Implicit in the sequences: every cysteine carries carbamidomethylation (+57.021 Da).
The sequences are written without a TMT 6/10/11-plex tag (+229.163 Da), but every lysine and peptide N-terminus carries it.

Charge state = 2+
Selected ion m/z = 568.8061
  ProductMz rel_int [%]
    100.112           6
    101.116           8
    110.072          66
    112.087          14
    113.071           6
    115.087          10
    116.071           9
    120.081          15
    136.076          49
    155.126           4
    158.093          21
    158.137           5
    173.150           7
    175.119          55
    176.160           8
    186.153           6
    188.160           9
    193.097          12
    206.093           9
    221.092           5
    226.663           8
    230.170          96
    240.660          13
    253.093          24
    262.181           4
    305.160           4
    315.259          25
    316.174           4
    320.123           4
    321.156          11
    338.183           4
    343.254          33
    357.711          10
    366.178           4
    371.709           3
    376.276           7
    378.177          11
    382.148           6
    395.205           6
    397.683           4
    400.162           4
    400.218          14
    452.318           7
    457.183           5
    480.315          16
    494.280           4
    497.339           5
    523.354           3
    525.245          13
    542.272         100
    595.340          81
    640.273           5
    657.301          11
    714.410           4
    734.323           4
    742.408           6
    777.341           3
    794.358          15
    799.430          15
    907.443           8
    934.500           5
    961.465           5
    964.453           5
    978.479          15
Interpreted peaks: 175.119 = y1; 338.183 = y2; 395.205 = y3; 542.272 = y4; 657.301 = y5; 794.358 = y6; 397.683 = y6²⁺; 343.254 = b1; 480.315 = b2; 595.340 = b3; 742.408 = b4; 371.709 = b4²⁺; 799.430 = b5; 400.218 = b5²⁺; 158.093 = y1-NH3; 321.156 = y2-NH3; 378.177 = y3-NH3; 525.245 = y4-NH3; 640.273 = y5-NH3; 315.259 = a1; 452.318 = a2; 714.410 = a4; 193.097 = internal GY-CO; 221.092 = internal GY; 253.093 = internal HD; 320.123 = internal DFG; 400.162 = internal HDF; 457.183 = internal HDFG; 110.072 = imm(H); 112.087 = imm(R-NH3); 120.081 = imm(F); 136.076 = imm(Y); 230.170 = cleaved tag
Peptide call: LHDFGYR - 99%
Elemental formula: C50[13C]4H78N13[15N]O13 | Theoretical neutral mass: 1135.5977 Da | Mass error: -0.1 ppm | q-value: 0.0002 | Protein: Nicotinamide phosphoribosyltransferase (NAMPT, P43490) | Protein positions: 190-196 | Species: Homo sapiens | Measured neutral mass: 1135.598 Da | Order not fixed by the main ion series: none

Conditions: The sample comes from Homo sapiens. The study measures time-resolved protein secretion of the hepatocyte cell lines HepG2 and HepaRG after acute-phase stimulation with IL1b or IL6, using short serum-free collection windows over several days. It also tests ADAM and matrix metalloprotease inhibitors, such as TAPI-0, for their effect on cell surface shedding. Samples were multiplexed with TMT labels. The sample: material: secretome (cell culture supernatant). The protein sample was treated with trypsin for digestion. Instrument used: Q Exactive.